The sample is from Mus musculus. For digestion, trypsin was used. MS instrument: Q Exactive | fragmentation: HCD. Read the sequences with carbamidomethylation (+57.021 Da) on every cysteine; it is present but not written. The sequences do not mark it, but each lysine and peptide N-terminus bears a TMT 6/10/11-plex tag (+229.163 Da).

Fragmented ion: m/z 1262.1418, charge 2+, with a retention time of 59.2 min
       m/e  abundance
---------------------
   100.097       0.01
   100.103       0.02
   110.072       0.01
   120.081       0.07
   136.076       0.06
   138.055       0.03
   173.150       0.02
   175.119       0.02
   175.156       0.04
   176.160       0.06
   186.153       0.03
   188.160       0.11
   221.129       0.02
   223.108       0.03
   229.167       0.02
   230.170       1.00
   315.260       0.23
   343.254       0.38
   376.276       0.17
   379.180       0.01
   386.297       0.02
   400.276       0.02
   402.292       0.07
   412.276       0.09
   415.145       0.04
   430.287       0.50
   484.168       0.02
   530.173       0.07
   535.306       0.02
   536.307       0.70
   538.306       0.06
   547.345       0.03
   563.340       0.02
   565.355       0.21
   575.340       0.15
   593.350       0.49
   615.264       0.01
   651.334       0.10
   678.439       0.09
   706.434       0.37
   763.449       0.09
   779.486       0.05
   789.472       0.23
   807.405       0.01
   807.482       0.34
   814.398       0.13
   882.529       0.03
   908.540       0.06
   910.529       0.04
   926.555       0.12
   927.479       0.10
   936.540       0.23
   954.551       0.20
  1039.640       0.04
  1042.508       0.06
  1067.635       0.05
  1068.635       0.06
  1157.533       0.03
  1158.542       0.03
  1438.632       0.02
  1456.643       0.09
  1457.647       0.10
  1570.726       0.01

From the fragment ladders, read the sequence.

Precursor m/z 1262.1418, charge 2+, neutral mass 2522.269 Da.

y series, C-terminal end first, starting from the mass of water plus a proton (19.018):
y1 376.276: +357.258 = K(+229.16)
y2 536.307: +160.031 = C(+57.02)
y3 651.334: +115.027 = D
y4 814.398: +163.064 = Y
y5 927.479: +113.081 = L/I
y6 1042.508: +115.029 = D
y7 1157.533: +115.025 = D
y 1456.643: +299.110 = a gap that this step does not resolve
Spacing between the final y ion and MH+: 1066.63 = a gap that this step does not resolve

Beginning at a proton (1.007), read the b ions from the N-terminus:
b1 343.254: +342.247 = L/I with the terminal +229.16
b2 430.287: +87.033 = S
b3 593.350: +163.063 = Y
b4 706.434: +113.084 = L/I
b5 807.482: +101.048 = T
b6 954.551: +147.069 = F
b7 1067.635: +113.084 = L/I

Partial sequence: LSYLTFL{299.110}DDLYDCK. Each L may be isoleucine.

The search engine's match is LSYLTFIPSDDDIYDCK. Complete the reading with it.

299.110: PSD, 299.112 by calculation
Its calculated mass is 2522.266 Da, and the precursor gives 2522.269.

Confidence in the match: 0.99
Peak identities: 120.081 F immonium, 136.076 Y immonium, 230.170 intact tag, 315.260 a1, 343.254 b1, 376.276 y1, 402.292 a2, 412.276 b2-H2O, 415.145 int(PSDD), 430.287 b2, 530.173 int(PSDDD), 536.307 y2, 565.355 a3, 575.340 b3-H2O, 593.350 b3, 651.334 y3, 678.439 a4, 706.434 b4, 779.486 a5, 789.472 b5-H2O, 807.482 b5, 814.398 y4, 926.555 a6, 927.479 y5, 936.540 b6-H2O, 954.551 b6, 1039.640 a7, 1042.508 y6, 1067.635 b7, 1068.635 b7 isotope, 1157.533 y7, 1158.542 y7 isotope, 1438.632 y10-H2O, 1456.643 y10, 1457.647 y10 isotope